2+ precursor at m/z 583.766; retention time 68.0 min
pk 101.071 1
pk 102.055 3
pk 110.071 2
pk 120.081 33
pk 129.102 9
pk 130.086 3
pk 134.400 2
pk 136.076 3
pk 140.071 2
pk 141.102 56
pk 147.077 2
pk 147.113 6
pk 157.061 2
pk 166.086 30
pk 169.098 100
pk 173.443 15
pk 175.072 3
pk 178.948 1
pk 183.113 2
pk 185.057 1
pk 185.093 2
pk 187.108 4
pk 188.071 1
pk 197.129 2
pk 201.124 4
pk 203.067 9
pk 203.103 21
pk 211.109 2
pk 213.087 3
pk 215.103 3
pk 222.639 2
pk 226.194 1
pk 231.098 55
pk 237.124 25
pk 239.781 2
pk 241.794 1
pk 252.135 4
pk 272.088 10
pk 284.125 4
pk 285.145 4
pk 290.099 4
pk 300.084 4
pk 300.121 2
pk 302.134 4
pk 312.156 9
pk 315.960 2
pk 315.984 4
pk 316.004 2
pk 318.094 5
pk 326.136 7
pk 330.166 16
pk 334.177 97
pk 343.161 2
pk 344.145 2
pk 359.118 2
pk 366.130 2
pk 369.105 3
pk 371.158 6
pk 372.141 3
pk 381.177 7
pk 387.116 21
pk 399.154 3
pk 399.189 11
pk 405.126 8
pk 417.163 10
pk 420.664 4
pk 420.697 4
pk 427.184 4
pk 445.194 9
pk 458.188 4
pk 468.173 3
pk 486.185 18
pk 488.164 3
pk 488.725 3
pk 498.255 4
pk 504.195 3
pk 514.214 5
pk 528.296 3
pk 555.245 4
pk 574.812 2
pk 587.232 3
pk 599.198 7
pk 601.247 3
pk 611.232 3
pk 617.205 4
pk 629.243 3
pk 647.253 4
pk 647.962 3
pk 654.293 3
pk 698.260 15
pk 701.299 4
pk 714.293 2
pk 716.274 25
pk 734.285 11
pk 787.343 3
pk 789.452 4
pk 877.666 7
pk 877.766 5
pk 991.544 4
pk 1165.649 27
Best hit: TEVDSDSVPAF
Match confidence: 99%
Competing matches: none
PTMs: none
Formula: C50H75N11O21
Bonds covered: 8 of 10
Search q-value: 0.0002
Protein match: Cyclin-dependent kinase inhibitor 1C (CDKN1C, P49918)
Protein positions: 80-90
Protein's organism: Homo sapiens
Precursor neutral mass: 1165.517 Da
Peak labels:
102.06	immonium E
120.08	immonium F
166.09	y1
203.10	a2
213.09	b2-H2O
231.10	b2
237.12	y2
272.09	internal SDS-H2O
284.13	internal VDS-H2O
290.10	internal SDS
300.08	internal DSD-H2O
302.13	internal VDS
312.16	b3-H2O
318.09	internal DSD
326.14	internal EVD-H2O
330.17	b3
334.18	y3
344.15	internal EVD
399.19	internal DSVP
405.13	internal DSDS
417.16	internal VDSD
427.18	b4-H2O
445.19	b4
514.21	b5-H2O
629.24	b6-H2O
647.25	b6
716.27	b7-H2O
734.29	b7

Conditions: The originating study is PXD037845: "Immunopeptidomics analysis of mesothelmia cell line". Organism of origin: Homo sapiens. Cryomilled cells lysed in IGEPAL buffer; HLA-I complexes captured with W6/32 antibody, eluted with 10% acetic acid, RP-HPLC fractionated into 48 fractions concatenated to 10; nanoLC C18 Orbitrap Fusion DDA, HCD, no enzyme. The spectra come from peptides that were not subjected to protease digestion. Which instrument? Orbitrap Fusion.